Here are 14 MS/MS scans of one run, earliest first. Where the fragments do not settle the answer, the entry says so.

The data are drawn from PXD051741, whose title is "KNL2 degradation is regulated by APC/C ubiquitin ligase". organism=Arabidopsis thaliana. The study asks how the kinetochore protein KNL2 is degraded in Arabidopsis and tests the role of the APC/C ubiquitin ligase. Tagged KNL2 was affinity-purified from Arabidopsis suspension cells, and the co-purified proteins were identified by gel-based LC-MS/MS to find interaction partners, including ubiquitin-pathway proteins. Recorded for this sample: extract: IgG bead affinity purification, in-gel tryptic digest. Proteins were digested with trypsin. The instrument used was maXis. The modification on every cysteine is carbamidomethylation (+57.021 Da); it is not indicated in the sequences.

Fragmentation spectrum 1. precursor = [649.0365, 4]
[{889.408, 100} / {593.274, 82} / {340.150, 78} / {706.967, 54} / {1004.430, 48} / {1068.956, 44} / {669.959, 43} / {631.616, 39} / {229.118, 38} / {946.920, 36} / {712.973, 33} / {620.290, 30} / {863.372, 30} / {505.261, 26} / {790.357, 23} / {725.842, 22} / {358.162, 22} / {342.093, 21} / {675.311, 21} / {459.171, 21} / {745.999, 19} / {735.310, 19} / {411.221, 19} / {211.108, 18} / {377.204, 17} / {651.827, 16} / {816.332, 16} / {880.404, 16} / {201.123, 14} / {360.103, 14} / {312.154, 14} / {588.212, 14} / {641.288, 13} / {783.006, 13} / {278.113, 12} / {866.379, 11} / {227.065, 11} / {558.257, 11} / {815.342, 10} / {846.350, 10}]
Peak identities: y15^2 = 889.408, y15^3 = 593.274, b3-H2O = 340.150, y17^2 = 1004.430, y18^2 = 1068.956, y17^3 = 669.959, y16^3 = 631.616, b2 = 229.118, y16^2 = 946.920, y18^3 = 712.973, y5 = 620.290, y7 = 863.372, y4 = 505.261, y13^2 = 790.357, y12^2 = 725.842, b3 = 358.162, internal EDD-H2O = 342.093, y11^2 = 675.311, internal VEDD = 459.171, y19^3 = 745.999, y6 = 735.310, b2-H2O = 211.108, y3 = 377.204, b7 = 816.332, y15-H2O^2 = 880.404, a2 = 201.123, internal EDD = 360.103, y7-NH3 = 846.350
Top candidate: EVEVEDDPTETKKDDQDDQTEK
ID confidence: very strong, 99%
Precursor neutral mass: 2592.117 Da

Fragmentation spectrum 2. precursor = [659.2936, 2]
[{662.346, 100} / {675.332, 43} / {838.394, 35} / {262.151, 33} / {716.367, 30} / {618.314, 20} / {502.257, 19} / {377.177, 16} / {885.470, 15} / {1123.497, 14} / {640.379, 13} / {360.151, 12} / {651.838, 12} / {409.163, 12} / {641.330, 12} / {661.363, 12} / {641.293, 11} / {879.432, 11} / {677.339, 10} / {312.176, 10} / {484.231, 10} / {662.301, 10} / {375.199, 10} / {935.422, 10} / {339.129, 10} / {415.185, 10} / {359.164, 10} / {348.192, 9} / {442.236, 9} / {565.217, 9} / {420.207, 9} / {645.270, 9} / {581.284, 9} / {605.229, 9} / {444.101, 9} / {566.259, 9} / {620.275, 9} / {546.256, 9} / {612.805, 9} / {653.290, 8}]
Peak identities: y7 = 675.332, y8 = 838.394, y6 = 618.314, y4 = 420.207
Top candidate: YANMYGPTTGDK
ID confidence: strong, 90%
Precursor neutral mass: 1316.573 Da

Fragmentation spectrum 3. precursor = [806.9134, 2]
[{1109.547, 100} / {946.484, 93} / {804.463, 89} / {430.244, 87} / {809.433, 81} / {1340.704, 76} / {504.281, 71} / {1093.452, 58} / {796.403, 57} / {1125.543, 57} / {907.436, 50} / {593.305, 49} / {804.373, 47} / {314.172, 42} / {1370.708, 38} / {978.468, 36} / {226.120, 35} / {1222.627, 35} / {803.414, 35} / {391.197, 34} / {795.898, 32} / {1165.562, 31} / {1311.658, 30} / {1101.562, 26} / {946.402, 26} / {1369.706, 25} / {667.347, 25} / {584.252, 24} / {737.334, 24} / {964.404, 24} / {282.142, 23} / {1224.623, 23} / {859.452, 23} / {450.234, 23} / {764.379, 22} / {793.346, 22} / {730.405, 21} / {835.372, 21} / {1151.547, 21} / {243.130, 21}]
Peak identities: y10 = 1109.547, y9 = 946.484, b4 = 504.281, internal ELA = 314.172, y12 iso1 = 1370.708, b2-H2O = 226.120, y11 = 1222.627, b3 = 391.197, y12 = 1369.706, b5 = 667.347, y8 = 859.452, y7 = 730.405
Top candidate: DKFLYSEQELAAAK
ID confidence: strong, 90%
Precursor neutral mass: 1611.812 Da

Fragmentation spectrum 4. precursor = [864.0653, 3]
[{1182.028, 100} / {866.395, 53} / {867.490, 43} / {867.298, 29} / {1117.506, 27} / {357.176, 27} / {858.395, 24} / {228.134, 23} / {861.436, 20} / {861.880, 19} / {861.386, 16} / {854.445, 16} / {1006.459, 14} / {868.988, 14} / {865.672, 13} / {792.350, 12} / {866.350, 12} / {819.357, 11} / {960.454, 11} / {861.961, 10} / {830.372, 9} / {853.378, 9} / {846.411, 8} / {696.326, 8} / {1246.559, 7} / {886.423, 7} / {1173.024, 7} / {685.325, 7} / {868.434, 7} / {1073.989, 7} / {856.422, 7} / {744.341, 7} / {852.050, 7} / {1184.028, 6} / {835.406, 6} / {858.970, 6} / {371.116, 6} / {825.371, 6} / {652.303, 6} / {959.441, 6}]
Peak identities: y21^2 = 1182.028, y20^2 = 1117.506, b3 = 357.176, precursor-NH3^3 = 858.395, b2 = 228.134, y9 = 1006.459, b7 = 819.357, y21-H2O^2 = 1173.024, y19^2 = 1073.989, y6 = 652.303
Top candidate: VQESNNFSVVDHVEPQEAAYDGR
ID confidence: strong, 90%
Precursor neutral mass: 2589.174 Da

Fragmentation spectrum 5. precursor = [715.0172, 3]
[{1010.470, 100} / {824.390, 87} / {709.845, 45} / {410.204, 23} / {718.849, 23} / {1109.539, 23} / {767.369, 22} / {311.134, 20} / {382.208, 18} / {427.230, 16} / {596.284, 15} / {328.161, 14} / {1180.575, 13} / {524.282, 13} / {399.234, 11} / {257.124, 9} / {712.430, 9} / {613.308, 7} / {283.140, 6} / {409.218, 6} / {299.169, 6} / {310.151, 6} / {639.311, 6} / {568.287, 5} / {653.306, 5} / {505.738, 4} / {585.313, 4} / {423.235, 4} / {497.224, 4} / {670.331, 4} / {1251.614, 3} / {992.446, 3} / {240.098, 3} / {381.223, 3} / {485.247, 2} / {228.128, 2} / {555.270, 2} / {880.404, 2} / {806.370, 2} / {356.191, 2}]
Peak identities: b8 = 1010.470, b8^2 = 505.738, b10 = 1251.614
Top candidate: VFRNSVFCLQPPGDSYTR
ID confidence: very weak, 35%
Also possible: VSKPLNNFFSEENLETM(ox)K (very weak, 10%)
The fragments do not clearly separate these candidates.
Precursor neutral mass: 2142.030 Da

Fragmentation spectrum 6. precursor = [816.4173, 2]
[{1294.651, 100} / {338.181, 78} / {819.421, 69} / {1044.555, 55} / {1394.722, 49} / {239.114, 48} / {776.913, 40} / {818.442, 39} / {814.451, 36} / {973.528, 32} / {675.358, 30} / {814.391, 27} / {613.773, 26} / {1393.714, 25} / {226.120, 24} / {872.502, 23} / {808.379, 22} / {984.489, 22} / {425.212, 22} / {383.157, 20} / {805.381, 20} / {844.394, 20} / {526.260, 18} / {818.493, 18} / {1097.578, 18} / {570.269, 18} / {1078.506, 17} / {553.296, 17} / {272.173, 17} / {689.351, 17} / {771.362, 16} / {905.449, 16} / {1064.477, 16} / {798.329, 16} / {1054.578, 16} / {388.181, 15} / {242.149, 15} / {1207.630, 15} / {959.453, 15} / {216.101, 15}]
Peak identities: y11 = 1294.651, b3 = 338.181, y9 = 1044.555, b2 = 239.114, y8 = 973.528, y5 = 675.358, y12 = 1393.714, b4 = 425.212, b8 = 844.394, b5-H2O = 570.269, y10 = 1207.630
Top candidate: THVSYANALNWISR
ID confidence: very strong, 99%
Precursor neutral mass: 1630.820 Da

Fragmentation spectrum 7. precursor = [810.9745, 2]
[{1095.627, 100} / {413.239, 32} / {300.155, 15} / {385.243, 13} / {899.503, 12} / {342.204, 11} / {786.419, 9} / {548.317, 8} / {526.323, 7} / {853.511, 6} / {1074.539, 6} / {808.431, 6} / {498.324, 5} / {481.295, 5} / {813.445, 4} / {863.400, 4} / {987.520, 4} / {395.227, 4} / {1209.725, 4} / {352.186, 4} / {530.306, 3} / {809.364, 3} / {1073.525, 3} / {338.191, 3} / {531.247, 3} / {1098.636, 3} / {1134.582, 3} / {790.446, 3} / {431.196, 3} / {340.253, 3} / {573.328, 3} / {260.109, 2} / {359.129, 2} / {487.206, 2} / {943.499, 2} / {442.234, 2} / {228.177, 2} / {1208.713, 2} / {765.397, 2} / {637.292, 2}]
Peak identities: y9 = 1095.627, b4 = 413.239, b3 = 300.155, a4 = 385.243, y7 = 899.503, internal IDI = 342.204, y6 = 786.419, y9^2 = 548.317, b5 = 526.323, b4-H2O = 395.227, y4 = 530.306, y10 = 1208.713
Top candidate: AIDILPVIQQQQVR
ID confidence: strong, 90%
Precursor neutral mass: 1619.934 Da

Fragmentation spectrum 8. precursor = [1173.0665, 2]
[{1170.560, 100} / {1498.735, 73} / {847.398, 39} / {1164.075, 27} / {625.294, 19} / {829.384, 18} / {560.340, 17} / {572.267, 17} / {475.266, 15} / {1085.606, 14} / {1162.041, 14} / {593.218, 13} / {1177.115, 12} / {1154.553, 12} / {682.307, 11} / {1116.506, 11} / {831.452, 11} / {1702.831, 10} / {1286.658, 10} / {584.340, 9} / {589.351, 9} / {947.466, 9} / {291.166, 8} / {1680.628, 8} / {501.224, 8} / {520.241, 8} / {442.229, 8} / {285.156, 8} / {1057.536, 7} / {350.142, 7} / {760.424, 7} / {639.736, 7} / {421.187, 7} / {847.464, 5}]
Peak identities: y16 = 1498.735, b10 = 847.398, precursor-H2O^2 = 1164.075, b8-H2O = 625.294, b10-H2O = 829.384, y6 = 560.340, b7 = 572.267, b9-H2O = 682.307, y9 = 831.452, y18 = 1702.831, y14 = 1286.658, y3 = 291.166, b6 = 501.224, y8 = 760.424
Top candidate: SIDGGAAAGFPDSPEAAAEAGLVSGK
ID confidence: strong, 90%
Precursor neutral mass: 2344.118 Da

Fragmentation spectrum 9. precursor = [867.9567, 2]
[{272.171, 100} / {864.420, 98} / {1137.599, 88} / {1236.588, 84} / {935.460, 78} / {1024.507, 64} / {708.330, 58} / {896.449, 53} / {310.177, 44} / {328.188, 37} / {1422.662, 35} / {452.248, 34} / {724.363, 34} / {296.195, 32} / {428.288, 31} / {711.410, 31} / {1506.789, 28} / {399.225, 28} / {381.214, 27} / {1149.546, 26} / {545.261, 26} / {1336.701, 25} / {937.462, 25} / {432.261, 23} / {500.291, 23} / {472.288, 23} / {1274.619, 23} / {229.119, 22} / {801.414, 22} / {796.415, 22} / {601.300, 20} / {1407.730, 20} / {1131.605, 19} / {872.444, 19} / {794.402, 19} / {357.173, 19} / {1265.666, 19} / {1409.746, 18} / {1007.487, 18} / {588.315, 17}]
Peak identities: y9 = 1137.599, y8 = 1024.507, y7 = 896.449, b3-H2O = 310.177, b3 = 328.188, b5-H2O = 452.248, y5 = 724.363, b7 = 711.410, y13 = 1506.789, b4 = 399.225, b4-H2O = 381.214, y11 = 1336.701, y3 = 432.261, b2 = 229.119, y12 = 1407.730, y10 = 1265.666, y8-NH3 = 1007.487
Top candidate: EVVAAQLQTAYEWVK
ID confidence: very strong, 99%
Precursor neutral mass: 1733.899 Da

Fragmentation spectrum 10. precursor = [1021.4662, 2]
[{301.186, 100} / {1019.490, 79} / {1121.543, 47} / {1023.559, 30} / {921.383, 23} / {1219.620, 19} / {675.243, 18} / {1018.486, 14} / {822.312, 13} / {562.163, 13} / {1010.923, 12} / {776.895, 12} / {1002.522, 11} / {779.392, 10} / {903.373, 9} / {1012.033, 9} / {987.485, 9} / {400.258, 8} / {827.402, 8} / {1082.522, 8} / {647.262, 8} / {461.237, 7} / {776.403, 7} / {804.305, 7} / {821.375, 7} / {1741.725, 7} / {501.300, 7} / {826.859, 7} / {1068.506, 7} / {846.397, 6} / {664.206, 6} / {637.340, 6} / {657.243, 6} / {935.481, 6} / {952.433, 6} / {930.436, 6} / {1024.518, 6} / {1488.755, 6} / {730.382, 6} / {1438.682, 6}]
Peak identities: y3 = 301.186, y11 = 1121.543, b8 = 921.383, b6 = 675.243, b7 = 822.312, b5 = 562.163, y7 = 779.392, b8-H2O = 903.373, y4 = 400.258, internal YTVP = 461.237, b7-H2O = 804.305, b16 = 1741.725, y5 = 501.300, b6-H2O = 657.243, y9 = 935.481
Top candidate: TDDDDIFVGEGVDYTVPGK
ID confidence: very strong, 99%
Precursor neutral mass: 2040.918 Da

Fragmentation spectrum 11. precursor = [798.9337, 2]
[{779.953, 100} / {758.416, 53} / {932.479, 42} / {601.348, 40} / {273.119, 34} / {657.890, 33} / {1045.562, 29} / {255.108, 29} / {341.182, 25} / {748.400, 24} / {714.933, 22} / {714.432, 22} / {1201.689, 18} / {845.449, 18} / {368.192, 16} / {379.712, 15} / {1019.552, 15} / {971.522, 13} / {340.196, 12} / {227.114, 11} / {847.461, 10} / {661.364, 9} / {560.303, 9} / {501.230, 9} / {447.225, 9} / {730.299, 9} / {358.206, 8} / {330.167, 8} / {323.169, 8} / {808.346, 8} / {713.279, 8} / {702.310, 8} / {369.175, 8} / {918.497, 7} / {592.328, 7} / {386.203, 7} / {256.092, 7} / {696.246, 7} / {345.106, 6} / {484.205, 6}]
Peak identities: y6 = 748.400, y9 = 1019.552, y7 = 847.461, b6-H2O = 661.364, b5-H2O = 560.303, b4-H2O = 447.225, y8 = 918.497, y3-NH3 = 386.203
Top candidate: SLYTITAVPFTEVR
ID confidence: strong, 90%
Precursor neutral mass: 1595.853 Da

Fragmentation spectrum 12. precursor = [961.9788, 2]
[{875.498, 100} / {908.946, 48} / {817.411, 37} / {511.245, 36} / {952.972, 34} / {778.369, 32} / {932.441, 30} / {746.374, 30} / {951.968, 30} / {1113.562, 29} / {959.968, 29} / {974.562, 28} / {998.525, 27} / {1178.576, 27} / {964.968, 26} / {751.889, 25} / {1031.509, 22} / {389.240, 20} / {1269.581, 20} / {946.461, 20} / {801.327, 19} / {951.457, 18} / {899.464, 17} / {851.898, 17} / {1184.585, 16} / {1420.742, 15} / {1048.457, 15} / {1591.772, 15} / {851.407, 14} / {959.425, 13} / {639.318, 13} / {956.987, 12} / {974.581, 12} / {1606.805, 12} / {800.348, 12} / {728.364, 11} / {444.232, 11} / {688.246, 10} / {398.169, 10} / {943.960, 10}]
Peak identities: y8 = 875.498, precursor-H2O^2 = 952.972, y9 = 974.562, b8-NH3 = 801.327, y13 = 1420.742, b10 = 1048.457, y15 = 1606.805, b7-NH3 = 688.246
Top candidate: QSTGESDLMVPFQLAATK
ID confidence: weak, 60%
Precursor neutral mass: 1921.943 Da

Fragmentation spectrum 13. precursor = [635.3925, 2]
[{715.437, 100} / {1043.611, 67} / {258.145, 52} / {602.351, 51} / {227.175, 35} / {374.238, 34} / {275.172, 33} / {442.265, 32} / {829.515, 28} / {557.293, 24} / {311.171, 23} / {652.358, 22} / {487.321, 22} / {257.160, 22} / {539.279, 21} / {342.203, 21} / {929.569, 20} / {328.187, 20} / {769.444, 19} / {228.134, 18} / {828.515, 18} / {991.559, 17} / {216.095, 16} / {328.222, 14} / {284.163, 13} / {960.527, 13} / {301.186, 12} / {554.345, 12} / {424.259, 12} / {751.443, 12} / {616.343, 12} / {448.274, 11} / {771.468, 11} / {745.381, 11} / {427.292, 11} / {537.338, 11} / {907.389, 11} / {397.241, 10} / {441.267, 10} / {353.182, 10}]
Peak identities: y6 = 715.437, y9 = 1043.611, y2-NH3 = 258.145, y5 = 602.351, b2 = 227.175, y3 = 374.238, y2 = 275.172, b4 = 442.265, y4 = 487.321, y2-H2O = 257.160, internal LLD = 342.203, y8 = 929.569, internal DLV = 328.187, internal LN = 228.134, y7 = 828.515, internal TLL = 328.222, b4-H2O = 424.259, b5-H2O = 537.338
Top candidate: LLNTLLDLVQK
ID confidence: very strong, 99%
Precursor neutral mass: 1268.770 Da

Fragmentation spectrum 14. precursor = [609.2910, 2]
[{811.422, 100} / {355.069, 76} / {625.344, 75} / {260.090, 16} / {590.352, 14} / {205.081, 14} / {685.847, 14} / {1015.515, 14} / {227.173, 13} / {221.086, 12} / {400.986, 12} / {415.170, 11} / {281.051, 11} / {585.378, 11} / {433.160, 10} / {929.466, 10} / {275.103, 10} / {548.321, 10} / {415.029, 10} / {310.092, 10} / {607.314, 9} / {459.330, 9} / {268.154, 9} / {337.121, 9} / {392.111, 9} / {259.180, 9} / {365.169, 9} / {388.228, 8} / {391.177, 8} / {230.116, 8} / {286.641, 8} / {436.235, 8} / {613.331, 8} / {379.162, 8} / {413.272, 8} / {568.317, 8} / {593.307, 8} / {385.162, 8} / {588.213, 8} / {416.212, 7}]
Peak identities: y6 = 811.422, y5 = 625.344, b3 = 260.090, y8 = 1015.515, internal GFW = 391.177, y4 = 568.317
Top candidate: DSGFWGFFVR
ID confidence: very strong, 99%
Precursor neutral mass: 1216.567 Da